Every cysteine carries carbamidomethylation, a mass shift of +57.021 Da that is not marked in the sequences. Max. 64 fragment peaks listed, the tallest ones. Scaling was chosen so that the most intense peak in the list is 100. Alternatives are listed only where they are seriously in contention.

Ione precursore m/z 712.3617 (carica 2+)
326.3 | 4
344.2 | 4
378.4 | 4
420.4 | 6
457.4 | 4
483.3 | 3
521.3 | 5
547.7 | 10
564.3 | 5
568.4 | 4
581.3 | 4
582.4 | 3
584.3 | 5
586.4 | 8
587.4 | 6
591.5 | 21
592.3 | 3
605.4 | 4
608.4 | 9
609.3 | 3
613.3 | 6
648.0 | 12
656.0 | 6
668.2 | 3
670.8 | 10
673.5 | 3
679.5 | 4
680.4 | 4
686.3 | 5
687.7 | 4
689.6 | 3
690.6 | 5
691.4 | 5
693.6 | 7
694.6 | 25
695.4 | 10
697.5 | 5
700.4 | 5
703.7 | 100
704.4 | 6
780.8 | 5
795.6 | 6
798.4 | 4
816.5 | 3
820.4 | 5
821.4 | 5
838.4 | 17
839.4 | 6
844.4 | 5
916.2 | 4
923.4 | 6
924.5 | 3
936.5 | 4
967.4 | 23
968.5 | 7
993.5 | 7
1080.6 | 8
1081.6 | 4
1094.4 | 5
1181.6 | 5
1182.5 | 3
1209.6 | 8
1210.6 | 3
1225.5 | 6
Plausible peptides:
  ITELEETSTTATK, 99%
PTMs: none | Elemental formula: C59H102N14O26 | Matched intensity: 47% | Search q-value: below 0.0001 | Stretches of unproven order: I1-T2, E6-T7, T10-K13
Fragment ions: 703.7 precursor-H2O++, 967.4 y9, 838.4 y8, 608.4 y6, 1080.6 y10, 586.4 b5, 1209.6 y11, 968.5 y9 isotope, 839.4 y8 isotope, 420.4 y4, 521.3 y5, 820.4 y8-H2O, 798.4 b7-H2O, 326.3 b3-H2O, 568.4 b5-H2O, 1081.6 y10 isotope, 344.2 b3, 457.4 b4, 1210.6 y11 isotope, 609.3 y6 isotope, 816.5 b7

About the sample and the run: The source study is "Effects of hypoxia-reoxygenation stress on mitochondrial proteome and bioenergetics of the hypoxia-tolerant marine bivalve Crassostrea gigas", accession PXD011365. organism=Magallana gigas. Sample conditions: material: gill mitochondria; extract: phosphoprotein-enriched mitochondrial proteins. The digesting enzyme was trypsin. Fragments were measured at unit resolution, so match them within 0.5 m/z.